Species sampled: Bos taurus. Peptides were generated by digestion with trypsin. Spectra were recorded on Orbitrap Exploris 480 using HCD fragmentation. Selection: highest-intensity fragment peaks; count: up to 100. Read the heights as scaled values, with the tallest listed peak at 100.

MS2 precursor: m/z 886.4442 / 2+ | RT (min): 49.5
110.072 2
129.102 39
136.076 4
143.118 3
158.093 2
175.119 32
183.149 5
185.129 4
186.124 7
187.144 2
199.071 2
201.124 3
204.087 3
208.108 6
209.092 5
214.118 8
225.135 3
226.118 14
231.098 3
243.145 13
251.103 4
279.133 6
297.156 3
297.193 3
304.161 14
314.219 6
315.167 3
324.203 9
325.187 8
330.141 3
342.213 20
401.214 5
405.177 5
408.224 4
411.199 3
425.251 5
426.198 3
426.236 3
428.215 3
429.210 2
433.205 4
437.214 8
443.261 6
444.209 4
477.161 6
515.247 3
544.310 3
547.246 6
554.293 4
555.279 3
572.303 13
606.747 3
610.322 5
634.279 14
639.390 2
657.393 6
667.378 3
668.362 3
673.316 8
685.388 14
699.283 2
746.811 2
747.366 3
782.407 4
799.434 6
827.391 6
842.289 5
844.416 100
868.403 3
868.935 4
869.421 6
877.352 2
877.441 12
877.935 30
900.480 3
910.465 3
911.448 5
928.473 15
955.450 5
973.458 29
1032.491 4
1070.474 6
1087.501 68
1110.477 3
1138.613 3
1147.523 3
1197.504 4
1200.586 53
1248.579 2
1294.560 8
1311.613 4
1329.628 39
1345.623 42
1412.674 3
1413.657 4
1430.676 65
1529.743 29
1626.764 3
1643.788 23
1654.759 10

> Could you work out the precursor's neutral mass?
First m/z − 1.00728, then × 2: 1770.874 Da.

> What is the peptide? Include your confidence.
KNVTELNEPLSNEER
Est. probability: 99%
Runners-up: none close

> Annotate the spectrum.
  175.119 y1 +R
  304.161 y2 +E
  433.205 y3 +E
  547.246 y4 +N
  634.279 y5 +S
  747.366 y6 +L
  844.416 y7 +P
  973.458 y8 +E
  1087.501 y9 +N
  1200.586 y10 +L
  1329.628 y11 +E
  1430.676 y12 +T
  1529.743 y13 +V
  1643.788 y14 +N
  243.145 b2 +KN
  342.213 b3 +V
  443.261 b4 +T
  572.303 b5 +E
  685.388 b6 +L
  799.434 b7 +N
  928.473 b8 +E
  1138.613 b10 +PL
  158.093 y1-NH3
  827.391 y7-NH3
  955.450 y8-H2O
  1070.474 y9-NH3
  1311.613 y11-H2O
  1412.674 y12-H2O
  1413.657 y12-NH3
  1626.764 y14-NH3
  225.135 b2-H2O
  226.118 b2-NH3
  324.203 b3-H2O
  325.187 b3-NH3
  425.251 b4-H2O
  426.236 b4-NH3
  554.293 b5-H2O
  555.279 b5-NH3
  667.378 b6-H2O
  668.362 b6-NH3
  782.407 b7-NH3
  910.465 b8-H2O
  911.448 b8-NH3
  314.219 a3
  544.310 a5
  657.393 a6
  900.480 a8
  877.441 precursor-H2O++
  877.935 precursor-NH3++
  186.124 internal-NV-CO
  201.124 internal-VT
  214.118 internal-NV
  231.098 internal-TE
  297.156 internal-NVT-H2O
  315.167 internal-NVT
  444.209 internal-NVTE

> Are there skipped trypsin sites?
1: after K1.

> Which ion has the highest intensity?
m/z 844.416, ion y7, the last 7 residues (PLSNEER), charge 1+.

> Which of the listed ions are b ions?
b2, b3, b4, b5, b6, b7, b8 and b10.

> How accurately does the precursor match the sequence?
m/z (calc) = 886.4447; error = -0.5 ppm.